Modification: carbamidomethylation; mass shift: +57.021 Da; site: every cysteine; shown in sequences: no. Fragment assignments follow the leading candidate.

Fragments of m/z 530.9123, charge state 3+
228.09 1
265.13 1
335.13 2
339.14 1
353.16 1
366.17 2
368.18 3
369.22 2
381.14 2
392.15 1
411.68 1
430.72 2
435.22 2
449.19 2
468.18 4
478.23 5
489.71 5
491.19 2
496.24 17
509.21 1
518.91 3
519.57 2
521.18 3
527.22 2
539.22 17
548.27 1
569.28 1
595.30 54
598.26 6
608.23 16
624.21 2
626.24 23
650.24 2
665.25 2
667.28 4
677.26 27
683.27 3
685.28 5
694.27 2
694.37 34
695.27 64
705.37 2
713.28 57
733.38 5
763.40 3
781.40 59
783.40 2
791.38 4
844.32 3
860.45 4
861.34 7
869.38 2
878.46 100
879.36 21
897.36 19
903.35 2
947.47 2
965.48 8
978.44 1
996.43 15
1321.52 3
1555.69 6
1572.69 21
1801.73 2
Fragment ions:
ion	m/z
b4	381.14
y8-H2O^2	430.72
b10^2	449.19
b5	468.18
y4-H2O	478.23
b11-H2O^2	489.71
y4	496.24
b6	539.22
y5	595.30
b7-H2O	608.23
b7	626.24
a8	685.28
y6	694.37
b8-H2O	695.27
b8	713.28
y7-H2O	763.40
y7	781.40
y8-H2O	860.45
y8	878.46
b10-H2O	879.36
b10	897.36
y9-H2O	947.47
y9	965.48
b11	996.43
Hits: {"DAGHSASSPSVVEGYK": "near certain"}
Modified residues: none
Formula: C67H103N19O26
Precursor error: -10.7 ppm
Matched intensity: 79%
Bonds covered: 9 of 15
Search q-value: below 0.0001
From protein: Cytochrome c oxidase subunit 4, mitochondrial (PDIGIT_LOCUS7793, A0A9W4UHC9)
Species: Periconia digitata
Order not shown by the fragments: D1-H4, E13-K16

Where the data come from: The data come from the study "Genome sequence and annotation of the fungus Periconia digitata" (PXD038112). The biological material was derived from Periconia digitata. Protease used: trypsin. The peptides were measured on timsTOF Pro.